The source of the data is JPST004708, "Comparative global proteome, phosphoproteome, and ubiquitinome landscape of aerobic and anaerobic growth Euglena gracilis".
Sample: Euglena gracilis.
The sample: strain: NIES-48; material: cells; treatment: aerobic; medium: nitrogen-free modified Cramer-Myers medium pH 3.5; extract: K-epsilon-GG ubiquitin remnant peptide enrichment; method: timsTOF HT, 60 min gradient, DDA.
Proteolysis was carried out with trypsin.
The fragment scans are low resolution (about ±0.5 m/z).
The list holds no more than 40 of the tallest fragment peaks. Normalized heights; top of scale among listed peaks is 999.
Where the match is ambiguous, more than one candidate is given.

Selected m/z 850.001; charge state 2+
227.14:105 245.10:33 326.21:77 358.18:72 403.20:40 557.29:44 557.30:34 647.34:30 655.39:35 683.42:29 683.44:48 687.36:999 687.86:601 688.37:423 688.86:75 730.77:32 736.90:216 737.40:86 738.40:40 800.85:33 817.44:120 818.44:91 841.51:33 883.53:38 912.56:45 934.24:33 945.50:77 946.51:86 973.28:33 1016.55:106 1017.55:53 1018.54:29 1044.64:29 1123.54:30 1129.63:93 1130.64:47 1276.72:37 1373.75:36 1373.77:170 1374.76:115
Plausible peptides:
  LLVPFLAQGLLMLDR | confident
Monoisotopic mass: 1697.9902 Da
Intensity explained: 54%
Cleavages seen: 9 of 14
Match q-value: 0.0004
Protein: 3-hydroxyacyl-CoA dehydrogenase (Q84T13)
Location: 219-233
Residues the ladder does not order: G9-L10, L11-M12, L13-R15
Matched peaks:
403.20  y3
647.34  y5
817.44  y7
945.50  y8
1016.55  y9
1129.63  y10
1276.72  y11
1373.77  y12
687.36  y12++
736.90  y13++
227.14  b2
326.21  b3
683.44  b6
655.39  a6
1017.55  y9 iso1
1130.64  y10 iso1
1374.76  y12 iso1